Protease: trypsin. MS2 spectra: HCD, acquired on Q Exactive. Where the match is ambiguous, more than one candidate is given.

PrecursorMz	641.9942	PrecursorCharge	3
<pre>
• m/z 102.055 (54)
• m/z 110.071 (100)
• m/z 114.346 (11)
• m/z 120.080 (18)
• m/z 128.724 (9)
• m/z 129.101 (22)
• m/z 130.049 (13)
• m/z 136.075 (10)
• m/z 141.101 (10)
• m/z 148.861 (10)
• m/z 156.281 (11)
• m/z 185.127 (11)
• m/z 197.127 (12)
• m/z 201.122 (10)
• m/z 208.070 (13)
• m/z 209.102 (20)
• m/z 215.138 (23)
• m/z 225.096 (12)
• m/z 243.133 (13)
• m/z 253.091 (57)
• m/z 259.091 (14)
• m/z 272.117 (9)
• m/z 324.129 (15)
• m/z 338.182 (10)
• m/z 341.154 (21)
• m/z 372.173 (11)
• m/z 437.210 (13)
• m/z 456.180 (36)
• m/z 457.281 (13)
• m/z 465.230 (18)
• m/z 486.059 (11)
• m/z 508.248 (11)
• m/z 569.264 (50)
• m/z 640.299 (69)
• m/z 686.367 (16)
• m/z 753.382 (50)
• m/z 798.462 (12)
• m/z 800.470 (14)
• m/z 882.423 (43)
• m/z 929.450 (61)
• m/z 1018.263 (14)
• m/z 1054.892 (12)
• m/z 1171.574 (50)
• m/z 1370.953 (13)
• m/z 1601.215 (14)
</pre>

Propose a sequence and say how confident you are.
KLESDINELEIALDHAN, almost certain

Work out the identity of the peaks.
{"immonium H": 110.071, "y6": 640.299, "b8": 929.450, "int(DH)": 253.091, "immonium E": 102.055, "y5": 569.264, "y7": 753.382, "b10": 1171.574, "y8": 882.423, "y4": 456.180, "int(LE-CO)": 215.138, "y3": 341.154, "int(HA)": 209.102, "b8++": 465.230, "b6": 686.367, "y3-NH3": 324.129, "int(LE)": 243.133, "int(ALDH)": 437.210, "int(DH-CO)": 225.096, "int(ELE)": 372.173, "int(IA)": 185.127}

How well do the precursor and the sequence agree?
Theoretical m/z 641.9935; mass error +1.2 ppm.

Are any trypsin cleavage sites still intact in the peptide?
The chain stayed uncut after K1, which makes 1.

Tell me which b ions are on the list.
b6, b8 and b10.